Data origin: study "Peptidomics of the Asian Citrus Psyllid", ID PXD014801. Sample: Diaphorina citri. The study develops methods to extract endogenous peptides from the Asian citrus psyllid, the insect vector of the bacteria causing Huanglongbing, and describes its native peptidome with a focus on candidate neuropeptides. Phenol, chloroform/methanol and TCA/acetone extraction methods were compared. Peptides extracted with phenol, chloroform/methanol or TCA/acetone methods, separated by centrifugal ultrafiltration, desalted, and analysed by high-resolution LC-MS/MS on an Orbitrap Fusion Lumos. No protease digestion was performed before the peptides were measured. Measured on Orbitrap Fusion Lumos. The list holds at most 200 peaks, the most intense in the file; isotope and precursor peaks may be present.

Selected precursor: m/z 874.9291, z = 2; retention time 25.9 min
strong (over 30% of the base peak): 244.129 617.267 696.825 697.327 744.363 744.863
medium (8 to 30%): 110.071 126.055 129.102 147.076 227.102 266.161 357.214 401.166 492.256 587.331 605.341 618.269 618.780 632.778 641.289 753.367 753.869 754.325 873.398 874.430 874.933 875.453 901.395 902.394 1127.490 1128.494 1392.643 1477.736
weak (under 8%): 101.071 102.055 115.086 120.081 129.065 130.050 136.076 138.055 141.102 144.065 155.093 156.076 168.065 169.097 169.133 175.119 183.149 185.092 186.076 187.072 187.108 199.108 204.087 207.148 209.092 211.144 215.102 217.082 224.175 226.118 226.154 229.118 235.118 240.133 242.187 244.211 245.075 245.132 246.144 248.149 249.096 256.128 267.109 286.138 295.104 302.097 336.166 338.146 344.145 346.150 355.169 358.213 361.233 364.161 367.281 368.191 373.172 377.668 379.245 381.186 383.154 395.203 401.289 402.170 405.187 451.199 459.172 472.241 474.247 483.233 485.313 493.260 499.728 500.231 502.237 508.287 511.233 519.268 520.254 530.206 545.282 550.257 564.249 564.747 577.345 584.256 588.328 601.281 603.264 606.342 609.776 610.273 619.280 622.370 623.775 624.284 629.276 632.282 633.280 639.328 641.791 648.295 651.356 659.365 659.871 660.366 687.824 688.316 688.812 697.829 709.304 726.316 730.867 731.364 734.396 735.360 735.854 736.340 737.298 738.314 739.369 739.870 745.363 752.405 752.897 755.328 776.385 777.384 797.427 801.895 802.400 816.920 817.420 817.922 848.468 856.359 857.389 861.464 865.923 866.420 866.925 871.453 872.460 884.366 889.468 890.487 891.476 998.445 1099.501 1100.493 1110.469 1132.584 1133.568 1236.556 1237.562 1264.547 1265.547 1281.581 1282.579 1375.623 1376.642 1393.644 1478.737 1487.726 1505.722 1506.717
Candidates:
- (pyro)-QSRFDHFPEHKLPQ (very high, 99%)
PTMs: cyclisation to pyroglutamate on the N-terminus | Chemical formula: C80H113N23O22 | Monoisotopic mass: 1747.8431 Da | Precursor error: +0.3 ppm | Matched intensity: 67% | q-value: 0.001 | Observed mass: 1747.844 Da | Order not fixed by the main ion series: Q1-R3
Peak identities:
244.129: y(2)
744.363: b(12)-H2O 2+
617.267: b(5)
696.825: b(11) 2+
744.863: b(12)-H2O 2+ 13C
697.327: b(11) 2+ 13C
753.367: b(12) 2+
110.071: imm H
901.395: b(7)
753.869: b(12) 2+ 13C
874.933: precursor 2+
147.076: y(1)
1127.490: b(9)
266.161: HK internal
754.325: b(6)
492.256: PEHK internal
632.778: b(10) 2+
1392.643: b(11)
873.398: a(7)
1477.736: a(12)
618.269: b(5) 13C
357.214: y(3)
1128.494: b(9) 13C
227.102: y(2)-NH3
902.394: b(7) 13C
605.341: y(5)-NH3
1478.737: a(12) 13C
1099.501: a(9)
1264.547: b(10)
364.161: PEH internal
1393.644: b(11) 13C
245.132: y(2) 13C
633.280: b(10) 2+ 13C
1505.722: b(12)
688.316: b(11)-NH3 2+
564.249: b(9) 2+
745.363: b(12)-H2O 2+ 13C2
687.824: b(11)-H2O 2+
737.298: b(6)-NH3
379.245: HKL internal
1506.717: b(12) 13C
211.144: LP internal
355.169: b(3)
1265.547: b(10) 13C
1236.556: a(10)
884.366: b(7)-NH3
130.050: y(1)-NH3
474.247: a(4)
755.328: b(6) 13C
267.109: EH internal
120.081: imm F
183.149: LP-CO internal
865.923: precursor-H2O 2+
226.118: y(2)-H2O
451.199: b(7) 2+
564.747: b(9) 2+ 13C
866.420: precursor-H2O 2+ 13C
485.313: y(4)
688.812: b(11)-NH3 2+ 13C
249.096: EH-H2O internal
848.468: y(7)
338.146: b(3)-NH3
242.187: KL internal
622.370: y(5)
802.400: b(13) 2+ 13C
102.055: imm E
1237.562: a(10) 13C
346.150: PEH-H2O internal
801.895: b(13) 2+
499.728: b(8) 2+
101.071: imm Q
1487.726: b(12)-H2O
623.775: b(10)-H2O 2+
1110.469: b(9)-NH3
511.233: HFPE internal
493.260: PEHK internal 13C
1375.623: b(11)-NH3
697.829: b(11) 2+ 13C2
1132.584: y(9)
508.287: EHKL internal
358.213: y(3) 13C
606.342: y(5)-NH3 13C
395.203: EHK internal
502.237: b(4)
129.065: y(1)-H2O
998.445: b(8)
866.925: precursor-H2O 2+ 13C2